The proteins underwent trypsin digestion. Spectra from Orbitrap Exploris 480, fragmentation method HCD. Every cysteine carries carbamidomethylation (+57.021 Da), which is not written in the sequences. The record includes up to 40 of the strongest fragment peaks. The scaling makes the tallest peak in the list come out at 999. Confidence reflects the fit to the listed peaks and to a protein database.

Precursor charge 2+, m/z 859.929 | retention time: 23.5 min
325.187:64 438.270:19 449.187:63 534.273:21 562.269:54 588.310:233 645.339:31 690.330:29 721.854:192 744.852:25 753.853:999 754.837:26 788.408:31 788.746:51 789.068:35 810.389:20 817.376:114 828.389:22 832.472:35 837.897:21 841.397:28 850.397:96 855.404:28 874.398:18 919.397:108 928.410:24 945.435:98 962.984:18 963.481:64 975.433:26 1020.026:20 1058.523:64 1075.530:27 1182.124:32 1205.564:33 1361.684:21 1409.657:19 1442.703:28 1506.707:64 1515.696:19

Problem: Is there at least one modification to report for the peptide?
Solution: Yes, the peptide bears oxidation on M6.

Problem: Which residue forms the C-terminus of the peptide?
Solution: Arginine, i.e. R.

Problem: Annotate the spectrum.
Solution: 588.310: y6, 817.376: y9 +GGD, 945.435: y10 +Q, 1058.523: y11 +I, 1205.564: y12 +M[+15.9949], 1409.657: y14 +GF, 1506.707: y15 +P, 753.853: y15²⁺, 810.389: y16²⁺ +I, 928.410: y10-NH3, 1442.703: y15-CH4SO, 721.854: y15-CH4SO²⁺, 744.852: y15-H2O²⁺, 449.187: int PGFM[+15.9949], 562.269: int PGFM[+15.9949]I, 690.330: int PGFM[+15.9949]IQ

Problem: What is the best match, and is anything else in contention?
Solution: VIPGFM[+15.9949]IQGGDPTGTGR, 99%

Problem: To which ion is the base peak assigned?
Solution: m/z 753.853 is identified as y15²⁺, representing the last 15 residues (PGFMIQGGDPTGTGR), charge 2+.

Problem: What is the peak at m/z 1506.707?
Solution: The peak at m/z 1506.707 belongs to y15, i.e. the last 15 residues (PGFMIQGGDPTGTGR), charge 1+.